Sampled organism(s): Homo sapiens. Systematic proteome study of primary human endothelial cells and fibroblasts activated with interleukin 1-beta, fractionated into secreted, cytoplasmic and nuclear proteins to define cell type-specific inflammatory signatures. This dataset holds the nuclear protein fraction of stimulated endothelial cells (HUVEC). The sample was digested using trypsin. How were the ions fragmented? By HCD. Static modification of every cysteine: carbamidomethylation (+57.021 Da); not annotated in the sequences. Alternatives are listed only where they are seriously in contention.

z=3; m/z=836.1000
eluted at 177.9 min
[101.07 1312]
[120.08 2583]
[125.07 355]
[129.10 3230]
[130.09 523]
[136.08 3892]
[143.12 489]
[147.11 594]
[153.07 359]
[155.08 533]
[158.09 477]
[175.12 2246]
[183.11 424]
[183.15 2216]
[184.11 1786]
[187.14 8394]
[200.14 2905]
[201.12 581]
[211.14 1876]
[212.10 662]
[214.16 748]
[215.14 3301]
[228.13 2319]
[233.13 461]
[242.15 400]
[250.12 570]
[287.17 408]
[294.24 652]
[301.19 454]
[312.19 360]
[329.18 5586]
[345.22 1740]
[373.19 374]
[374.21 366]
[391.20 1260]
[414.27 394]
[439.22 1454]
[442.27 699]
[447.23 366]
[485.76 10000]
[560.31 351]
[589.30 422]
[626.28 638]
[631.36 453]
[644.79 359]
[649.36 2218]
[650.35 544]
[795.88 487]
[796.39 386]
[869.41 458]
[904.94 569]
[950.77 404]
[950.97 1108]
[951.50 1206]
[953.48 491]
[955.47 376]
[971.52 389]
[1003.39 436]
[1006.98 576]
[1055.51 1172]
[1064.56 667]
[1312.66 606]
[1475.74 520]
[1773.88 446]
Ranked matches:
- TINLYPLTN(+0.98)YTFGTKEPLYEK (95%)
Modified residues: deamidation on N9
Intensity explained: 59%
Bonds covered: 11 of 20
Protein match: Cleavage and polyadenylation specificity factor subunit 5 (NUDT21, O43809)
Protein positions: 36-56
Peaks accounted for:
- imm F, 120.08
- y1-H2O, 129.10
- y1-NH3, 130.09
- imm Y, 136.08
- y1, 147.11
- internal PL-CO, 183.15
- a2, 187.14
- internal IN-CO, 200.14
- internal PL, 211.14
- b2, 215.14
- internal IN, 228.13
- internal GTK, 287.17
- a3, 301.19
- internal PLT, 312.19
- b3, 329.18
- internal LYP, 374.21
- internal NLY, 391.20
- a4, 414.27
- y3, 439.22
- b4, 442.27
- y5, 649.36
- y13++, 795.88
- y16++, 951.50
- y9, 1064.56
- y11, 1312.66
- y12, 1475.74